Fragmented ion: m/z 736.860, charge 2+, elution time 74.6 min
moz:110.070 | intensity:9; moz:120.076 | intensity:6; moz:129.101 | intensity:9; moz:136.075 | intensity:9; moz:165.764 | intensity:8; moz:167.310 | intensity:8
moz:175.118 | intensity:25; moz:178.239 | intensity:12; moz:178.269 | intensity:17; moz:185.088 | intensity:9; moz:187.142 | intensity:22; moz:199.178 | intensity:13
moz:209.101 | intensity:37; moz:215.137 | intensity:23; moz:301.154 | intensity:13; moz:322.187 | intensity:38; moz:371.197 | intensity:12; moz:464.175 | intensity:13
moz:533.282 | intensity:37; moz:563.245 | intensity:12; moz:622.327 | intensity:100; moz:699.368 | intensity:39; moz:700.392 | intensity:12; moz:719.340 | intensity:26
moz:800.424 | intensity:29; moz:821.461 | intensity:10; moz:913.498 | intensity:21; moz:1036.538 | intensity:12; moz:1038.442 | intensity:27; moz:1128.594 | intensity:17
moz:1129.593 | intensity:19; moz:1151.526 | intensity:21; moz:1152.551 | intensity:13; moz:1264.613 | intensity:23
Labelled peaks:
322.187 → b3
209.101 → b2
533.282 → y4
1038.442 → y9
175.118 → y1
1264.613 → y11
1151.526 → y10
110.070 → imm. H
Leading candidate: AHLLSDSTDPFNR (very likely, 90%)
Molecular formula: C63H97N19O22
Theoretical neutral mass: 1471.7056 Da
Matched intensity: 31%
Backbone bonds with an ion: 5 of 12
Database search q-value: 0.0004
Measured neutral mass: 1471.705 Da

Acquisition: Yeast (Saccharomyces cerevisiae) strains expressing HA-tagged Tom40 or a Tom40-18 variant were compared with a pdr5-deletion strain carrying the empty p426-ADH vector, four replicates each. The design likely probes proteins associated with the mitochondrial outer membrane translocase Tom40. Experimental condition: organism: Saccharomyces cerevisiae. Proteins were cut into peptides with trypsin. Frag. method: HCD.